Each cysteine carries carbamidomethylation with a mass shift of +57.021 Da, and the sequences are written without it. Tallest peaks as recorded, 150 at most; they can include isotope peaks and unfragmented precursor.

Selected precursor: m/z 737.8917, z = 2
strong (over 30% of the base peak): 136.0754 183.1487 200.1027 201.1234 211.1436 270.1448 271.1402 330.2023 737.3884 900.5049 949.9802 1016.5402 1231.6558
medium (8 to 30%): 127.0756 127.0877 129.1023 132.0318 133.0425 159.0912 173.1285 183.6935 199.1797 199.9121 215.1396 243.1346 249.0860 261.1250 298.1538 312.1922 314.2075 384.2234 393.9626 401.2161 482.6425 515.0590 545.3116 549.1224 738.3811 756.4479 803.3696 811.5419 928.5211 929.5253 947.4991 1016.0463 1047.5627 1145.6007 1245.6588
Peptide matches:
- AQALVQYLEEPLT: 85%
Mods: none | Molecular formula: C67H107N15O22 | Calculated monoisotopic mass: 1473.7715 Da | Backbone bonds with an ion: 5 of 12 | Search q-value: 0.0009 | Protein match: Ragulator complex protein LAMTOR2 (LAMTOR2, Q9Y2Q5) | Protein positions: 108-120 | Specificity: one end was not made by the enzyme | Residues whose order the peaks leave open: A1-Q2, V5-E9, P11-T13
What each peak is:
mz,ion
136.08,imm(Y)
200.10,b2
215.14,y2-H2O
271.14,b3
312.19,y3-H2O
330.20,y3
384.22,b4
1016.54,b9

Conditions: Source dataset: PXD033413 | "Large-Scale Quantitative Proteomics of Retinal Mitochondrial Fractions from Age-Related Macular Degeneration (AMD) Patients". The sample was sourced from Homo sapiens. Label-free quantitative proteomics of organelle (mitochondria)-enriched fractions of retinal pigment epithelium from human donor eyes, comparing donors without AMD (Minnesota Grading System stage 1) with donors with early AMD (stage 2). The aim is to find dysregulation of the RPE mitochondrial proteome during the transition from healthy aging to early AMD. Experimental condition: material: retinal pigment epithelium, organelle-enriched fraction; clinical group: early AMD (Minnesota Grading System stage 2). The protein sample was treated with trypsin for digestion. Instrument = Orbitrap Fusion Lumos.